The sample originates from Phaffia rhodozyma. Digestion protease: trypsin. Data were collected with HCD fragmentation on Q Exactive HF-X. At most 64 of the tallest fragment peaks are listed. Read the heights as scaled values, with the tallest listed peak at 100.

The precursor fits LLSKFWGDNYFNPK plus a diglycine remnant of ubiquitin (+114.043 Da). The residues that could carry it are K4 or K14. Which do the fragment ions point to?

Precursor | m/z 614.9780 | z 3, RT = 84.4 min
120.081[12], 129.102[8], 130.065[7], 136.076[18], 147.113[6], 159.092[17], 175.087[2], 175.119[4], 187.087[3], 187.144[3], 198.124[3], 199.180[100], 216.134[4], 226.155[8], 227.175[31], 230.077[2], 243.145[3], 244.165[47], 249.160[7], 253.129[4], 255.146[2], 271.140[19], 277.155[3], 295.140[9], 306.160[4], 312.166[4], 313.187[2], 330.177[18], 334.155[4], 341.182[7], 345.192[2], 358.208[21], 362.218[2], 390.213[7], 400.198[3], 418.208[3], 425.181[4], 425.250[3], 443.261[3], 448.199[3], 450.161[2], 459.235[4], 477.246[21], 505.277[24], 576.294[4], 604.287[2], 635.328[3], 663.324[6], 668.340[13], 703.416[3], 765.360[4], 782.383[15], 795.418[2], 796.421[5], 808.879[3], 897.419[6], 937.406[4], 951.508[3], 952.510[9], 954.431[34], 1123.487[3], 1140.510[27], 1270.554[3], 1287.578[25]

Position of the modification: K4. Written out: LLSK[GG]FWGDNYFNPK. Modification at K4 explains y2 at 244.165, y8 at 954.431 and y9 at 1140.510; modification at K14 does not.

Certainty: very strong
What each peak is: 120.08 [imm. F], 129.10 [y1-H2O], 136.08 [imm. Y], 147.11 [y1], 159.09 [imm. W], 199.18 [a2], 226.16 [y2-H2O], 227.18 [b2], 230.08 [internal-DN], 244.17 [y2], 306.16 [internal-FW-CO], 312.17 [internal-SK[GG]-H2O], 330.18 [internal-SK[GG]], 334.16 [internal-FW], 341.18 [y3-NH3], 358.21 [y3], 362.22 [internal-K[GG]F-CO], 390.21 [internal-K[GG]F], 425.18 [internal-NYF], 425.25 [internal-LSK[GG]-H2O], 443.26 [internal-LSK[GG]], 450.16 [internal-GDNY], 459.24 [internal-SK[GG]F-H2O], 477.25 [internal-SK[GG]F], 505.28 [y4], 576.29 [internal-K[GG]FW], 663.32 [internal-SK[GG]FW], 668.34 [y5], 703.42 [b5], 765.36 [y11(2+)], 782.38 [y6], 808.88 [y12(2+)], 937.41 [y8-NH3], 954.43 [y8], 1123.49 [y9-NH3], 1140.51 [y9], 1270.55 [y10-NH3], 1287.58 [y10]